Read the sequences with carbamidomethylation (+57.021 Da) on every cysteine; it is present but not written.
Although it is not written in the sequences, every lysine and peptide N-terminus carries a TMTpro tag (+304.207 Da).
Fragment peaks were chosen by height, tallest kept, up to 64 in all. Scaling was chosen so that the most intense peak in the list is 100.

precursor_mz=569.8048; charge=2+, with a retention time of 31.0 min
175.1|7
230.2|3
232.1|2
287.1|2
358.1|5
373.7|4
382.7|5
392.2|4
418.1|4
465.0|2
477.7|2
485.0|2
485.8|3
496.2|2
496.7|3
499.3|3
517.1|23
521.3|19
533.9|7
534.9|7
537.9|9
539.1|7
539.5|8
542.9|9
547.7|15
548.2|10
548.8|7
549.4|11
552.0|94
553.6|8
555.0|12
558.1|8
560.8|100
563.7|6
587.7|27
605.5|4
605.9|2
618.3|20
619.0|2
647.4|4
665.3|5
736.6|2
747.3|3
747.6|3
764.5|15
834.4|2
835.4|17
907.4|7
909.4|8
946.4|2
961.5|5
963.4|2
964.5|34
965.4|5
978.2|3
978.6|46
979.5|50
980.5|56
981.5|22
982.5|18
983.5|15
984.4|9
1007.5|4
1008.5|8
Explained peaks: 175.1 (y1 +R), 618.3 (y6), 747.3 (y7 +E), 392.2 (b1 +S), 521.3 (b2 +E), 665.3 (b4 +GS), 764.5 (b5 +V), 835.4 (b6 +A), 964.5 (b7 +E), 287.1 (y2-NH3), 358.1 (y3-NH3), 647.4 (b4-H2O), 946.4 (b7-H2O), 560.8 (prec-H2O++), 965.4 (b7 13C)
Candidates, best first:
* SEGSVAER - firm
Mass error: -0.0 ppm
Backbone bonds with an ion: 6 of 7
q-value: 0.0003
Protein: Peptidoglycan binding domain 1 (KY5_7458, A0A291QLT2)
Position in protein: 53-60
Observed mass: 1137.595 Da
Residues whose order the peaks leave open: G3-S4

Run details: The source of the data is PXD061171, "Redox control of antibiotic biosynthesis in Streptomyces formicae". The sample is from Streptomyces formicae. Sample details: material: whole-cell biomass; medium: SFM agar; time: 5 days growth. Digestion protease: trypsin. Run on Orbitrap Eclipse, fragmented with CID. Fragments were measured at unit resolution, so match them within 0.5 m/z.